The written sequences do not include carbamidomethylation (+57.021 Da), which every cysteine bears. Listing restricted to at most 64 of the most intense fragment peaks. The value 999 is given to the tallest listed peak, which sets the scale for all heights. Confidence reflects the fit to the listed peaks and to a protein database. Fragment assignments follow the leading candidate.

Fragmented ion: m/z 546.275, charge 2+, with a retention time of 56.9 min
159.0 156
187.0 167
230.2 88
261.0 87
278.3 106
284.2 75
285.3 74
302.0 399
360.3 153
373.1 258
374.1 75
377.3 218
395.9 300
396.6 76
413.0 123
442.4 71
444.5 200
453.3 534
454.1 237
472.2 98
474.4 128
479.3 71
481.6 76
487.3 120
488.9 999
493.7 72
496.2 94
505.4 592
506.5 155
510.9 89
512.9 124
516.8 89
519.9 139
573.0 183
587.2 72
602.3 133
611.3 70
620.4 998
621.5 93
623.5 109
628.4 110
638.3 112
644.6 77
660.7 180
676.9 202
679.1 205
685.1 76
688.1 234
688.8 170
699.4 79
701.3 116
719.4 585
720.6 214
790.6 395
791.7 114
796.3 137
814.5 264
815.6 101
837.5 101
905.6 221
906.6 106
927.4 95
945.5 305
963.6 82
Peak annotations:
278.3 y2 +MK
377.3 y3 +V
505.4 y4 +K
620.4 y5 +D
719.4 y6 +V
790.6 y7 +A
395.9 y7^2
905.6 y8 +D
453.3 y8^2
488.9 y9^2 +A
187.0 b2 +DA
302.0 b3 +D
373.1 b4 +A
472.2 b5 +V
587.2 b6 +D
814.5 b8 +KV
945.5 b9 +M
487.3 y4-18
284.2 b3-18
796.3 b8-18
927.4 b9-18
159.0 a2
360.3 y3-17 or y6^2
374.1 b4 iso1
506.5 y4 iso1
621.5 y5 iso1
720.6 y6 iso1
791.7 y7 iso1
815.6 b8 iso1
906.6 y8 iso1
Best match: DADAVDKVMK (confident)
Mods: none
Molecular formula: C45H78N12O17S
Calculated monoisotopic mass: 1090.5329 Da
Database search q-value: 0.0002
From protein: Protein S100-A1 (S100A1, P02639)
Taxon: Bos taurus
Observed mass: 1090.535 Da
Order not shown by the fragments: none

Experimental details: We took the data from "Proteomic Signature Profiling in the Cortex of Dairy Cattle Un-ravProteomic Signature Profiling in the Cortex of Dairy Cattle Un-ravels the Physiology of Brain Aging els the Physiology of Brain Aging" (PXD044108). The specimen is from Bos taurus. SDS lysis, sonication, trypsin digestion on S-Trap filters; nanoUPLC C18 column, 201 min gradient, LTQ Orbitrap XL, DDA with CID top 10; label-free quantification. Conditions of this sample: material: brain cortex; health: healthy; treatment: adult (7-12 years). The digest was prepared with trypsin. How were the ions fragmented? By CID. Fragment tolerance: 0.5 m/z.